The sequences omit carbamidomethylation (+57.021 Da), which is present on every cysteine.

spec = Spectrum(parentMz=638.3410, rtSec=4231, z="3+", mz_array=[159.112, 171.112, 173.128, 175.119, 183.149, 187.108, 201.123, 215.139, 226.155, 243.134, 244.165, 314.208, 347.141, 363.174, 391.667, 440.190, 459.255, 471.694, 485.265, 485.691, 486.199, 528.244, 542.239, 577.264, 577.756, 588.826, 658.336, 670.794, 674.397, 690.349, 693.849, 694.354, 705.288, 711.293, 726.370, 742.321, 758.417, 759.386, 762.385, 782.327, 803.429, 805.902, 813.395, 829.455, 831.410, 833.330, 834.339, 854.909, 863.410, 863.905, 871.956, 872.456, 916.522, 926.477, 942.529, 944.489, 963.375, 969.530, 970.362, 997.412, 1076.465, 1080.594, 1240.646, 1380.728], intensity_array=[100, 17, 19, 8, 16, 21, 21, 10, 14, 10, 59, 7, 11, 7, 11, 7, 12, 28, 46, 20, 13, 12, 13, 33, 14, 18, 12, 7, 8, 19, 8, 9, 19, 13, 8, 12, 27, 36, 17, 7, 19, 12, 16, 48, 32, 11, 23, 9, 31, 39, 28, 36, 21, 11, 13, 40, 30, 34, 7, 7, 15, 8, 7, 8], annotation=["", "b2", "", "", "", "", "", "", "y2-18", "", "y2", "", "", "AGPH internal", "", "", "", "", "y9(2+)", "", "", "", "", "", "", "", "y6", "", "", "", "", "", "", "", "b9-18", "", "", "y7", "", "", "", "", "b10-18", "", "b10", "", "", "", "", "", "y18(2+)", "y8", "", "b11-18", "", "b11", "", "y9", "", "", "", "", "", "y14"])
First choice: AVAGPHPGGSLPLTDEGLPK
Estimated probability: 0.90
Alternatives: none
Molecular formula: C85H137N23O27 | Bonds covered: 8 of 19 | Protein match: NADH dehydrogenase [ubiquinone] flavoprotein 3, mitochondrial (Ndufv3, G3HLE5) | Organism: Cricetulus griseus | Neutral mass: 1912.001 Da | Order taken from the database: A1-V2, A3-H6, P7-S10, D15-L18, P19-K20

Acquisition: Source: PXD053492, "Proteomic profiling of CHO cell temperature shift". Species: Cricetulus griseus. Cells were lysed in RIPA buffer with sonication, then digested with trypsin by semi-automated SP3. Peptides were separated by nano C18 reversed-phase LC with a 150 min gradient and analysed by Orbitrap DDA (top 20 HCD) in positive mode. Digested with trypsin. Instrument: Orbitrap Eclipse, HCD.